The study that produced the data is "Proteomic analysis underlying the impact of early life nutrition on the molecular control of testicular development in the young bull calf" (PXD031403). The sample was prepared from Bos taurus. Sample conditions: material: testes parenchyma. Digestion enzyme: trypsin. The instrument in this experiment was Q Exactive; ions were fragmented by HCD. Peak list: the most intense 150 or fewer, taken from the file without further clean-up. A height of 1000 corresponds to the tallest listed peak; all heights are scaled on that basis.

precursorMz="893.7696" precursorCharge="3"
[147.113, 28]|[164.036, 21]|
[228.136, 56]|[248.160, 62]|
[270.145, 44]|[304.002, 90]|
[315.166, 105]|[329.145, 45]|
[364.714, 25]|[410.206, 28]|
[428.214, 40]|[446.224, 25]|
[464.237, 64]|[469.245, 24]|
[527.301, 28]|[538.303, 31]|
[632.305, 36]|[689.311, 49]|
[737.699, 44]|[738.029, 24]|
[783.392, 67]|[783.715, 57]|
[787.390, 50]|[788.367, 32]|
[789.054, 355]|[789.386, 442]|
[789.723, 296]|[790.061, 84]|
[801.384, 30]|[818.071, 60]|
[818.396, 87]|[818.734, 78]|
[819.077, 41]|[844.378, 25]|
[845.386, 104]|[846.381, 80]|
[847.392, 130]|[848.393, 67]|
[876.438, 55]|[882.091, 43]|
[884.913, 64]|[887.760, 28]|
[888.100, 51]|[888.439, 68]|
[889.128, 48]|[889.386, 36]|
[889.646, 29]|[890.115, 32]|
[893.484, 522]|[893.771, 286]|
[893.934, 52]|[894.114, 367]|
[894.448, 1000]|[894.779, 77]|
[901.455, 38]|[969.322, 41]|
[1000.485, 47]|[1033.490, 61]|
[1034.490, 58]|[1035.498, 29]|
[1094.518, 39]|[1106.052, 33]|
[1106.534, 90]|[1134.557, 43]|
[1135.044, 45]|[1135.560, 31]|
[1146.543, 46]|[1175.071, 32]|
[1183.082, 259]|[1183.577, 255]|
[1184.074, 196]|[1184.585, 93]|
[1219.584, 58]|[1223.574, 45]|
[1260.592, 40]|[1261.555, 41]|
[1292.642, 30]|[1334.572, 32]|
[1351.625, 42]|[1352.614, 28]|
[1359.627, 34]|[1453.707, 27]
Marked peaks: y1 at 147.113, y2 at 248.160, y4 at 464.237, y10 at 1094.518, y11 at 1223.574, y12 at 1351.625, y14++ at 801.384, y20++ at 1106.052, y21++ at 1134.557, y22++ at 1183.082, y23+++ at 818.071, b3 at 228.136, b4 at 315.166, b6 at 469.245, y4-H2O at 446.224, y7-NH3++ at 410.206, y12-NH3 at 1334.572, p-H2O+++ at 887.760, p-NH3+++ at 888.100, p+++ at 893.771, int PGPSAK at 538.303, p-NH3+++ isotope at 888.439, y22++ isotope at 1183.577, y22++ 2nd isotope at 1184.074, y22++ 3rd isotope at 1184.585
Possible identities:
#1 GGLSPGPSAKPEHLQESNGC[Carbamidomethyl]LVSETK (90%)
Modifications: carbamidomethylation on C20
Chemical formula: C112H183N33O41S
Calculated monoisotopic mass: 2678.2970 Da
Share of listed intensity explained: 26%
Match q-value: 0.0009
Observed mass: 2678.287 Da
Order not fixed by the main ion series: G1-L3, P7-E12, H13-L14, S17-V22, S23-E24